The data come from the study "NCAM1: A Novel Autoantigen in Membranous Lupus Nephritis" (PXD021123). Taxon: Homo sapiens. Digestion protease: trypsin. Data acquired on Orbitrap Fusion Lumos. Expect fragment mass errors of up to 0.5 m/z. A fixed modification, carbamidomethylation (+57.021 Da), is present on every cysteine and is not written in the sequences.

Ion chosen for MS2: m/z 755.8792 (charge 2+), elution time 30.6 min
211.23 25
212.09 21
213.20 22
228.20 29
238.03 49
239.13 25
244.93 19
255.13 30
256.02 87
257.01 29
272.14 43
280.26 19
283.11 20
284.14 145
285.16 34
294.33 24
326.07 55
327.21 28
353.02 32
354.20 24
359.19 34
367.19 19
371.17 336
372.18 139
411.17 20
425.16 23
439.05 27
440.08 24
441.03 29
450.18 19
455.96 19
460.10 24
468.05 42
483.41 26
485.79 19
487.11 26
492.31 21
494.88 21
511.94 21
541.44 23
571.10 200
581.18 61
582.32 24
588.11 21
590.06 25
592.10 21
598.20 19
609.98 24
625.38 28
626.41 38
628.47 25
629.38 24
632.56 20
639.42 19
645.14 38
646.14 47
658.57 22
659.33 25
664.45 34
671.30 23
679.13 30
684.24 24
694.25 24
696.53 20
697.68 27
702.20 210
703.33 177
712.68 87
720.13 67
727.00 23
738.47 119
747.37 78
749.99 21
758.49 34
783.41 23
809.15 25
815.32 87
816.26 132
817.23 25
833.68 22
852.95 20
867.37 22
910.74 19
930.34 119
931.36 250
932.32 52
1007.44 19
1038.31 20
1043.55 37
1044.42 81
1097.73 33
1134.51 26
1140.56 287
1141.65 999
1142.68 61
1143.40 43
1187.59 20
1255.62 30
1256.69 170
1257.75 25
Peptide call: SPADPIDLGGQTSPR
Reliability: almost certain, 99%
Protein's organism: Homo sapiens
Measured neutral mass: 1509.744 Da
Identified fragments: b3-H2O at 238.03; y2-NH3 at 255.13; b3 at 256.02; y2 at 272.14; b4-H2O at 353.02; y3 at 359.19; b4 at 371.17; b5-H2O at 450.18; y4 at 460.10; b5 at 468.05; y5-NH3 or y11++ at 571.10; b6 at 581.18; b6 isotope at 582.32; y5 at 588.11; y6 at 645.14; y7-H2O at 684.24; y7 at 702.20; y14++ at 712.68; y8 at 815.32; y9 at 930.34; b12-H2O at 1134.51; y11 at 1140.56; y12 at 1255.62